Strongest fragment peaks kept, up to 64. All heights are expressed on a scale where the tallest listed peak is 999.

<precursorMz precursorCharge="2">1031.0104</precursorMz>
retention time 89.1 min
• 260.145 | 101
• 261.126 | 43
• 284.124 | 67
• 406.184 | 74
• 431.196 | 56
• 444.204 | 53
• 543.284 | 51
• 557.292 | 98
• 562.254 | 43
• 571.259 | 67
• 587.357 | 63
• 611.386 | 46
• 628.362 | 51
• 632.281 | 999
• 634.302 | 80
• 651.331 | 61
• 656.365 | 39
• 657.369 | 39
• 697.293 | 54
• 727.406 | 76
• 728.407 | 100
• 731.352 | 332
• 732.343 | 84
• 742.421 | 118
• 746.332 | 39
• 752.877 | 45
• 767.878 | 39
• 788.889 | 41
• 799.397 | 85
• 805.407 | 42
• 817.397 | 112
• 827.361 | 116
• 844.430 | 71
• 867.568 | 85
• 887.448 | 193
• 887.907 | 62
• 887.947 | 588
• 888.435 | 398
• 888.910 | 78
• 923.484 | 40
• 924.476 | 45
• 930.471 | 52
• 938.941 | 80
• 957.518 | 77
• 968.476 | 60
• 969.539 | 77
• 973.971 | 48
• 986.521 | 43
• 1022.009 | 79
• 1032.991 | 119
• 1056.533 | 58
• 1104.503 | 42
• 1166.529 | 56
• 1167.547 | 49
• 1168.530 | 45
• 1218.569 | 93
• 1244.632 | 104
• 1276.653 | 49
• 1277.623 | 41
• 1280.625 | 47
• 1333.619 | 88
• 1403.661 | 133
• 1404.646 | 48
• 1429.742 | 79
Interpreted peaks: {"y3+ +GC[+71.0371]R": 406.184, "y5+ +PE": 632.281, "y6+ +V": 731.352, "y7+ +L": 844.430, "y8+ +L": 957.518, "y11+ +SEA": 1244.632, "y16++": 887.448, "b5+": 571.259, "b7+ +FV": 817.397, "b10+ +SEA": 1104.503, "b13+ +LLV": 1429.742, "a2+": 260.145, "precursor-H2O++": 1022.009, "internal PGE": 284.124, "internal PGEF": 431.196}
Potential peptides:
#1 C[+71.0371]LPGEFVSEALLVPEGC[+71.0371]R [90%]
Source protein: Amyloid beta precursor like protein 1 (APLP1, P51693); Neutral mass: 2060.006 Da

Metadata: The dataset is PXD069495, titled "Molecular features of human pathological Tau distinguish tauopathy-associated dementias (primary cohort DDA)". The sample derives from Homo sapiens. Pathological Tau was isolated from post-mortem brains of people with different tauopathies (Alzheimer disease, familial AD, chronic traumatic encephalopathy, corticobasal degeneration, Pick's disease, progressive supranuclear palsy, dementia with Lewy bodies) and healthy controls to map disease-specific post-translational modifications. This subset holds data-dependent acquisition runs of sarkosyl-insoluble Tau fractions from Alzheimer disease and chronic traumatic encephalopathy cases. Recorded for this sample: material: cerebral cortex; clinical group: chronic traumatic encephalopathy; extract: sarkosyl-insoluble fraction. Enzyme: trypsin. Instrument used: timsTOF Pro.